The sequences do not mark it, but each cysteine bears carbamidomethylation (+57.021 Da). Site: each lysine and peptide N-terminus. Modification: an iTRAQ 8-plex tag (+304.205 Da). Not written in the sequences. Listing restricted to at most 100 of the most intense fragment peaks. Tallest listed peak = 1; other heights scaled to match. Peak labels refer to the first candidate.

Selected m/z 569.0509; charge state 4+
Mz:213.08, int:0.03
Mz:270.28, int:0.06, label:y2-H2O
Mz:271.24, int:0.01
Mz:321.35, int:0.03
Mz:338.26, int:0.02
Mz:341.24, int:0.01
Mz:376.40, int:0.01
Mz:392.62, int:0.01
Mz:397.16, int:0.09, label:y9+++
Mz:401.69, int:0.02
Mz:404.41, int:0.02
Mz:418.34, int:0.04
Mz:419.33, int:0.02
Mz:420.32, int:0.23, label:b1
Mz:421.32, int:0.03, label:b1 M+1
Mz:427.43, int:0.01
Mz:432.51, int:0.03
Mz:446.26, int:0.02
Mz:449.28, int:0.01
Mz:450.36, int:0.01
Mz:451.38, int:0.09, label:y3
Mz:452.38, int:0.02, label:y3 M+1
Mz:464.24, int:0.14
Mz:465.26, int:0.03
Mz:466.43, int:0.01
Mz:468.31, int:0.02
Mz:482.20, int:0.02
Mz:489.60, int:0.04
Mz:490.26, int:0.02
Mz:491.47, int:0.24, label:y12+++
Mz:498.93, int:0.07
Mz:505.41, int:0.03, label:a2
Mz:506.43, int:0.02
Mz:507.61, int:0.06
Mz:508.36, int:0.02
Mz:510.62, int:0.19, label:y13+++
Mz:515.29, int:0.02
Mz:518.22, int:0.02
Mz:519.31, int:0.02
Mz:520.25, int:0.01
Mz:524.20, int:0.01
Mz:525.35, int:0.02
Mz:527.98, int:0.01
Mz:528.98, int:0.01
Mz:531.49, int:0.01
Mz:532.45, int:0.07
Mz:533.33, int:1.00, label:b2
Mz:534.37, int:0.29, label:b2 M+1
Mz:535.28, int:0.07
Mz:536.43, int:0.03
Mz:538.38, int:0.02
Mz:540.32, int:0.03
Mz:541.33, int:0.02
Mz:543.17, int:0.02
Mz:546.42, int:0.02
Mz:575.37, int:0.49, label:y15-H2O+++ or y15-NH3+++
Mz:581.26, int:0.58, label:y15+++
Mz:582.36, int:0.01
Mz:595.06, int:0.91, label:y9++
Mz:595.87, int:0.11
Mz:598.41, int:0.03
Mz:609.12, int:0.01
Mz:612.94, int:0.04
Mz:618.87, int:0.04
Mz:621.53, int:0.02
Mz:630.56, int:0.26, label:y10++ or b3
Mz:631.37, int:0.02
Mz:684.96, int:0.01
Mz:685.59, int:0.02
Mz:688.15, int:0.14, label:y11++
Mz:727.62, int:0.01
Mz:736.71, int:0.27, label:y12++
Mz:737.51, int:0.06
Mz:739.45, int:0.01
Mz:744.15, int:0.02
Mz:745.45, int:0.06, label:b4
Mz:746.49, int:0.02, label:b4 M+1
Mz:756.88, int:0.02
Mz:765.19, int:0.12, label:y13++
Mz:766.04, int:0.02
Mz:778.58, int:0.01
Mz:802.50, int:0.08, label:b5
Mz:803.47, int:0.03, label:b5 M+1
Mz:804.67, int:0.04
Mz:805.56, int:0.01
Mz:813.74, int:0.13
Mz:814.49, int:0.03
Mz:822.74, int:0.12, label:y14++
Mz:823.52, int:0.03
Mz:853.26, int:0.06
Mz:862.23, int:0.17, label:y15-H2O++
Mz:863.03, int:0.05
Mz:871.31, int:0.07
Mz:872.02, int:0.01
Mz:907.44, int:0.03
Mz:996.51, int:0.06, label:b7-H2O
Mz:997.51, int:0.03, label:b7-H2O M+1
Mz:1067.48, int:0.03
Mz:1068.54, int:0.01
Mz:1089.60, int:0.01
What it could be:
1) DLPDGPDAPIDRQQYLR (confidence 0.99)
Monoisotopic mass: 2272.1755 Da
Precursor mass error: -0.4 ppm
Bond coverage: 8 of 16
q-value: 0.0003
Source protein: Synaptosomal-associated protein 29 (Snap29, F7FPA1)
Observed mass: 2272.174 Da
Order not fixed by the main ion series: D7-A8, P9-Q14, Y15-R17

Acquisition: Taxon: Rattus rattus. Experimental condition: material: INS-1E insulinoma cells; strain: INS-1E. Protease: trypsin. How were the spectra acquired? On LTQ Orbitrap Velos, using CID. Fragments were measured at unit resolution, so match them within 0.5 m/z.